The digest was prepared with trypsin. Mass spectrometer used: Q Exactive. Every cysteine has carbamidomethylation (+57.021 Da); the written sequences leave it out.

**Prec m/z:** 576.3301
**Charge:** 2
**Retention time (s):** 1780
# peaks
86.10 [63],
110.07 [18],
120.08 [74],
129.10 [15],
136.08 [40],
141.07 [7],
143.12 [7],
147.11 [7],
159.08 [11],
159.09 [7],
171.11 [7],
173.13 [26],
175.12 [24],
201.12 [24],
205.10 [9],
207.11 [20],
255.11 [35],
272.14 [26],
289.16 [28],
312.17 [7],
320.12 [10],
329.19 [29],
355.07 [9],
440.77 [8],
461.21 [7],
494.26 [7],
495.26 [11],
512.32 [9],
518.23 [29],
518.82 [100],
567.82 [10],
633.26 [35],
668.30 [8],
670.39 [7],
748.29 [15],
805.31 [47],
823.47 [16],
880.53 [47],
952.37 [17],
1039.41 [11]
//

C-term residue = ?
R, that is, arginine.

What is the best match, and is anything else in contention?
  DRPLLVEGPR [confident]

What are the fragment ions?
86.10 -> L/I immonium; 175.12 -> y1+; 255.11 -> b2-NH3+; 272.14 -> b2+; 312.17 -> y3-NH3+; 329.19 -> y3+; 440.77 -> y8++; 518.82 -> y9++; 567.82 -> precursor-NH3++; 670.39 -> y6+; 823.47 -> b7+; 880.53 -> y8+

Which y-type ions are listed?
y1, y3, y6, y8 and y9.

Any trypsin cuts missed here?
No.